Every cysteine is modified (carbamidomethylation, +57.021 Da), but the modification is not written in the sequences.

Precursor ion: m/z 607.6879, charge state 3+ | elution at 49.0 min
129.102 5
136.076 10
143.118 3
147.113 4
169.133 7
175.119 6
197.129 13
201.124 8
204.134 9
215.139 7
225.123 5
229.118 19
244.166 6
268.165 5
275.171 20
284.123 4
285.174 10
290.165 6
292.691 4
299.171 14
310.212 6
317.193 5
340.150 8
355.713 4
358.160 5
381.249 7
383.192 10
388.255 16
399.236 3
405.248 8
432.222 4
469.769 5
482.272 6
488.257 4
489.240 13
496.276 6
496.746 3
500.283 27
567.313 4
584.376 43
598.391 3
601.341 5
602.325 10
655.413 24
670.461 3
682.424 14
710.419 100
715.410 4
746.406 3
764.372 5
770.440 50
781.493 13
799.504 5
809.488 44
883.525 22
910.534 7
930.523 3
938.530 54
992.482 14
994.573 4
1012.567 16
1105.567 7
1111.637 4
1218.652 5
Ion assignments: y1-H2O 129.102, y1 147.113, int PV-CO 169.133, int PV 197.129, int VE-CO 201.124, y2 204.134, int VE 229.118, y5++ 244.166, int APV 268.165, y3 275.171, int DAP 284.123, b5-H2O++ 290.165, y6++ 292.691, b5++ 299.171, int PLV 310.212, int ELD-H2O 340.150, b6++ 355.713, int ELD 358.160, int APVI 381.249, int DAPV 383.192, y4 388.255, b3 399.236, b7++ 405.248, b8++ 469.769, b4-H2O 482.272, b4 500.283, y6 584.376, y7 655.413, a6 682.424, b6 710.419, y8 770.440, a7 781.493, b7 809.488, y9 883.525, a8 910.534, b8 938.530, y10 1012.567, y11 1111.637
Leading candidate: RIETPLVELDAPVIAGK, 0.99
Modifications: none; Molecular formula: C82H141N21O25; Theoretical neutral mass: 1820.0407 Da; Explained intensity: 80%; Backbone bonds with an ion: 14 of 16; Species: Cupriavidus necator

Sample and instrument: The biological material was derived from Cupriavidus necator H16. Experimental condition: strain: H16 (DSM 428); genome: GCA_000009285.2; material: whole cells; setting: chemostat steady state; medium: minimal medium, ammonium limitation (fructose carbon source); dilution rate: 0.20 per hour. Protease for the digest: trypsin. Fragmentation was carried out by HCD, with Q Exactive HF as the instrument.